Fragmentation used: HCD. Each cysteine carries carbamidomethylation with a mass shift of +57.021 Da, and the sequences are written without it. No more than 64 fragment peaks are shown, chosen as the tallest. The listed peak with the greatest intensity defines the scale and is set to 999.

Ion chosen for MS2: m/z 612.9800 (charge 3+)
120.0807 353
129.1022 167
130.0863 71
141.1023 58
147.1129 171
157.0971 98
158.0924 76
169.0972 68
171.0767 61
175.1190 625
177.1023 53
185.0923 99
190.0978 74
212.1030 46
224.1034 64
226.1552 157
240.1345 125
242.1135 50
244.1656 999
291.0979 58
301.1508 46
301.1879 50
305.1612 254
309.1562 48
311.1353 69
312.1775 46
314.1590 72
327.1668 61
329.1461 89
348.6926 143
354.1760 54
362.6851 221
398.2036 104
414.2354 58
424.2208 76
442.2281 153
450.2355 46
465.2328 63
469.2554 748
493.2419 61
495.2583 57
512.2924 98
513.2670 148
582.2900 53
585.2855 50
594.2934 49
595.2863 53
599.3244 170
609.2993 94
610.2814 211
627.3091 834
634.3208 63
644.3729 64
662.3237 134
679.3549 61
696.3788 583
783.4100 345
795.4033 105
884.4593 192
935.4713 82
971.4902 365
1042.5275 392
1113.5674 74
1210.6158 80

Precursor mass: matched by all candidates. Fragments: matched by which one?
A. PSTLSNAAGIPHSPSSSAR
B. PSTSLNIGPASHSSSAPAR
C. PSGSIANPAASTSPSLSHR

C; PSGSIANPAASTSPSLSHR.

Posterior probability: 0.99
Peak annotations: int(PA-CO) 141.1023 | a2 157.0971 | y1-NH3 158.0924 | int(PA) 169.0972 | y1 175.1190 | b2 185.0923 | int(NP) 212.1030 | b3-H2O 224.1034 | int(PAA) 240.1345 | b3 242.1135 | a4 301.1508 | b4-H2O 311.1353 | y2 312.1775 | int(PAAS) 327.1668 | b4 329.1461 | y6²⁺ 348.6926 | int(ANPA) 354.1760 | a5 414.2354 | b5-H2O 424.2208 | b5 442.2281 | b6-H2O 495.2583 | y4 512.2924 | b6 513.2670 | y5 599.3244 | b7-H2O 609.2993 | b7-NH3 610.2814 | b7 627.3091 | y6-NH3 679.3549 | y6 696.3788 | y7 783.4100 | b9 795.4033 | y8 884.4593 | y9 971.4902 | y10 1042.5275 | y11 1113.5674 | y12 1210.6158